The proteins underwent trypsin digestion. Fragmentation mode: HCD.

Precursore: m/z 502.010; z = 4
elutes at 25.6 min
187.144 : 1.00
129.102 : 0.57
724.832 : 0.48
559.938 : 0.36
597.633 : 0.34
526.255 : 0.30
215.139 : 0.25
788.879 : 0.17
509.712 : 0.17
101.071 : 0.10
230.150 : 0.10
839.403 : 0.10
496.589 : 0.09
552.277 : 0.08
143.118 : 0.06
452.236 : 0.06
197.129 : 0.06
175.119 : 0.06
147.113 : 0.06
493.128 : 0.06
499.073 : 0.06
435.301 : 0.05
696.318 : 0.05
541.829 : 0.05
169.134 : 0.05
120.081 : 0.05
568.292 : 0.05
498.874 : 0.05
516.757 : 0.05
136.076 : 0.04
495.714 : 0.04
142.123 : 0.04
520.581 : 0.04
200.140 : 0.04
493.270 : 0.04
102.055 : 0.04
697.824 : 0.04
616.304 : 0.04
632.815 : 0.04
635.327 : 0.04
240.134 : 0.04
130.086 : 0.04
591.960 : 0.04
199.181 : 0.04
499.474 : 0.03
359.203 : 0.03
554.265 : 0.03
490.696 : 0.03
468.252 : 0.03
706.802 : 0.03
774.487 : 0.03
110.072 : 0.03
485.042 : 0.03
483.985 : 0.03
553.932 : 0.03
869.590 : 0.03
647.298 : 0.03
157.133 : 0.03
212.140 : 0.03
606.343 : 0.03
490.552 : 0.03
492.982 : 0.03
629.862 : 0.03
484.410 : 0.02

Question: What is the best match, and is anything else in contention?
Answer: TLITKGC(cam)QAEADRAEVSR - 99%

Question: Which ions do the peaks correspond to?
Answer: y(1) = 175.119 | y(6)++ = 359.203 | y(8)++ = 452.236 | y(9)++ = 516.757 | y(10)++ = 552.277 | y(11)++ = 616.304 | y(12)++ = 696.318 | y(13)++ = 724.832 | y(14)++ = 788.879 | y(14)+++ = 526.255 | y(15)++ = 839.403 | y(15)+++ = 559.938 | y(16)+++ = 597.633 | y(17)+++ = 635.327 | b(2) = 215.139 | b(2)-H2O = 197.129 | a(2) = 187.144 | int(TK-H2O) = 212.140 | int(TK) = 230.150 | imm. Q = 101.071 | imm. E = 102.055

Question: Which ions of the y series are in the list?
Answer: y1, y6, y8, y9, y10, y11, y12, y13, y14, y15, y16 and y17.

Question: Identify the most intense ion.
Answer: The peak at m/z 187.144 is a(2): the first 2 residues (TL), charge 1+, minus CO.

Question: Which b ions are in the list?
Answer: b2.

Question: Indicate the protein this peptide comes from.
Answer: RRP12-like protein (RRP12, Q5JTH9), residues 667 to 684.